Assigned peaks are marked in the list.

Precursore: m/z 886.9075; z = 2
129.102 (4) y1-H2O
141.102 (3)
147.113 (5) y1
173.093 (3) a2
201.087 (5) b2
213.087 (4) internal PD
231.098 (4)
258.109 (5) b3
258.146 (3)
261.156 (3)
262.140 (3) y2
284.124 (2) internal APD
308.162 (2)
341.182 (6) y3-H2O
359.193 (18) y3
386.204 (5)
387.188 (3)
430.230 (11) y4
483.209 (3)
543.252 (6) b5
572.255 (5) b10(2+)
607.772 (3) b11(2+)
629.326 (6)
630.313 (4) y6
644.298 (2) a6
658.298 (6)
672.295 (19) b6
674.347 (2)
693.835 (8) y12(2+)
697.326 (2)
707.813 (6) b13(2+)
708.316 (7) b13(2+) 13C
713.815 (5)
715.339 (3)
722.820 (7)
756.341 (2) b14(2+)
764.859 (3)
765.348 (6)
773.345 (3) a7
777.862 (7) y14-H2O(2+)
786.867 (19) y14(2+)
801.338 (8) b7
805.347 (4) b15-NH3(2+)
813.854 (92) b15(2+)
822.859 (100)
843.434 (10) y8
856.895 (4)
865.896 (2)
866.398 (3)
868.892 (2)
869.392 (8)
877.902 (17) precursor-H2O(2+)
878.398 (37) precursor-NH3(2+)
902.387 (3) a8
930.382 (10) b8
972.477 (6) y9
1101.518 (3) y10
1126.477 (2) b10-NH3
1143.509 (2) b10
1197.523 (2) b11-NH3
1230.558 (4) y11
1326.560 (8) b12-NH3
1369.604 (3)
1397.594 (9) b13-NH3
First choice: AEGEREEEGRAEAPDK
Est. probability: 99%
Mods: none | Monoisotopic mass: 1771.7973 Da | Bonds covered: 13 of 15 | Source protein: Microtubule-associated protein 1A (MAP1A, P78559) | Protein positions: 1912-1927 | Taxon: Homo sapiens | Observed mass: 1771.800 Da | Order not fixed by the main ion series: A1-E2, G9-R10

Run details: The sample originates from Homo sapiens. Recorded for this sample: clinical group: histologically normal; time: fetal; material: brain; extract: basic reversed-phase peptide fractionation; method: basic reversed-phase fractionation, LTQ Orbitrap Elite; fraction: 22. enzyme=trypsin. Ion dissociation was performed by HCD.